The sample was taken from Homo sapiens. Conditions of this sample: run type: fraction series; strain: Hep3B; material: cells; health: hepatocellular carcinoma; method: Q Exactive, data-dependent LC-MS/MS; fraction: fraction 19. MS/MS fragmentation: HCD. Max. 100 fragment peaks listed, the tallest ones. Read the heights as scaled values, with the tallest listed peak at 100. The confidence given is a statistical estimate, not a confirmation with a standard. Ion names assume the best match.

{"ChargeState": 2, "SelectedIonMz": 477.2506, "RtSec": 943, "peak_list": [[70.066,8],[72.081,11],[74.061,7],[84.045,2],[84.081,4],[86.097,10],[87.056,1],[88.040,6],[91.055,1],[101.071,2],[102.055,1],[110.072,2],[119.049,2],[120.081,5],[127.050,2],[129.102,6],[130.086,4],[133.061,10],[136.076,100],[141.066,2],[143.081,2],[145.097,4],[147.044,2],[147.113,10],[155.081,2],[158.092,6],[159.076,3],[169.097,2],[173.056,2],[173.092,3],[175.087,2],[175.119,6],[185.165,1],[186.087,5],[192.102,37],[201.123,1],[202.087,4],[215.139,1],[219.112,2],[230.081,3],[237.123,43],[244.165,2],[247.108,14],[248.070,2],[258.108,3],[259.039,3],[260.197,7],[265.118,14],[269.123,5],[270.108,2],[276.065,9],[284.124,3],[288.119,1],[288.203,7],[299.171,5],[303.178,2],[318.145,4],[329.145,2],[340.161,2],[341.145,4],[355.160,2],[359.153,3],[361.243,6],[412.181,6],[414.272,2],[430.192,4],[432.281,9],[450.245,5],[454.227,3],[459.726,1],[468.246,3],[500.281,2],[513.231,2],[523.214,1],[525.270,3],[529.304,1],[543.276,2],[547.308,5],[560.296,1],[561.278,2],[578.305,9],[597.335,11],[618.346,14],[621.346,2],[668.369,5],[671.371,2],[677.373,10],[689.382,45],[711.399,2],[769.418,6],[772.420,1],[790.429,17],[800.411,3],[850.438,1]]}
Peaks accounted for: y(1)+ +K = 147.113; y(2)+ +L = 260.197; y(3)+ +T = 361.243; y(4)+ +A = 432.281; y(5)+ +D = 547.308; y(6)+ +A = 618.346; y(7)+ +A = 689.382; y(8)+ +T = 790.429; b(2)+ +YT = 265.118; y(1)-H2O+ = 129.102; y(1)-NH3+ = 130.086; y(4)-H2O+ = 414.272; y(7)-H2O+ = 671.371; y(8)-H2O+ = 772.420; b(2)-H2O+ = 247.108; b(3)-H2O+ = 318.145; a(2)+ = 237.123; p-H2O++ = 468.246; int(AA) = 143.081; int(TA-CO) = 145.097; int(TA-H2O) = 155.081; int(TA) = 173.092; int(TL) = 215.139; int(AAD) = 258.108; int(DAT-H2O) = 270.108; int(DAT) = 288.119; int(AADA) = 329.145; int(TAAD) = 359.153; immonium T = 74.061; immonium K-NH3 = 84.081; immonium L/I = 86.097; immonium D = 88.040; immonium Y = 136.076
Rank 1: YTAADATLK (secure)
Error: +0.1 ppm; Matched intensity: 59%; Measured neutral mass: 952.487 Da; Residues whose order the peaks leave open: none